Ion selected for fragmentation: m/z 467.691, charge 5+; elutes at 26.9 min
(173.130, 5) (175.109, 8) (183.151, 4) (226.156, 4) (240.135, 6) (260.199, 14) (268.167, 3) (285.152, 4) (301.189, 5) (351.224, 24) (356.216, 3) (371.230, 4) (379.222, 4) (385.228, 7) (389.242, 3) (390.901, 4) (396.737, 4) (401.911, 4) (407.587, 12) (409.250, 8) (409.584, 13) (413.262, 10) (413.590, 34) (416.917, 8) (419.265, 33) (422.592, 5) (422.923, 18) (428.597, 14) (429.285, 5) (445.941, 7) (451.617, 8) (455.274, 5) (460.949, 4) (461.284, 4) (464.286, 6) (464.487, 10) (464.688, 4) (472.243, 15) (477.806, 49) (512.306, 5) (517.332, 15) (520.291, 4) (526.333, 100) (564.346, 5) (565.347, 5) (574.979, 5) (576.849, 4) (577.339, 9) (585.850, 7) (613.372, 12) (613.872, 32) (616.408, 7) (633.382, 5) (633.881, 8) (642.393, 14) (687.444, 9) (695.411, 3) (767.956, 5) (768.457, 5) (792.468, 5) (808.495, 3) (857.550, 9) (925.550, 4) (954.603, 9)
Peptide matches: {"KEKAEKLKQSLPPGLAVKELK": 0.99}
PTMs: none
Chemical formula: C106H188N28O30
Calculated mass: 2333.4046 Da
Intensity explained: 52%
Bonds covered: 9 of 20
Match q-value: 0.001
Protein: Large ribosomal subunit protein eL38 (RPL38, P63173)
Protein's organism: Homo sapiens
Fragment annotation: 526.333 [y_10++] | 477.806 [y_9++] | 351.224 [y_10+++] | 642.393 [b_11++] | 260.199 [y_2+] | 428.597 [b_11+++] | 464.487 [parent-NH3^5 13C] | 687.444 [y_6+] | 857.550 [y_8+] | 577.339 [b_10-NH3++] | 954.603 [y_9+] | 633.881 [b_11-NH3++] | 585.850 [b_10++] | 616.408 [y_5+] | 464.286 [parent-NH3^5] | 240.135 [b_2-H2O+] | 512.306 [b_14+++] | 633.382 [b_11-H2O++] | 768.457 [b_14++ 13C] | 767.956 [b_14++] | 371.230 [y_3-H2O+] | 576.849 [b_10-H2O++] | 461.284 [b_12+++ 13C] | 390.901 [b_10+++] | 460.949 [b_12+++] | 464.688 [parent-NH3^5 13C2] | 285.152 [b_5-NH3++] | 268.167 [int. PGL] | 389.242 [y_3+]

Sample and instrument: The biological material was derived from Homo sapiens. Recorded for this sample: strain: Karpas-1106P; material: cells (cell line); health: primary mediastinal large B-cell lymphoma; extract: HLA class-I bound peptides (W6/32 immunopurification). No enzymatic digestion preceded the measurement of these peptides. Instrument = Q Exactive; fragmentation = HCD.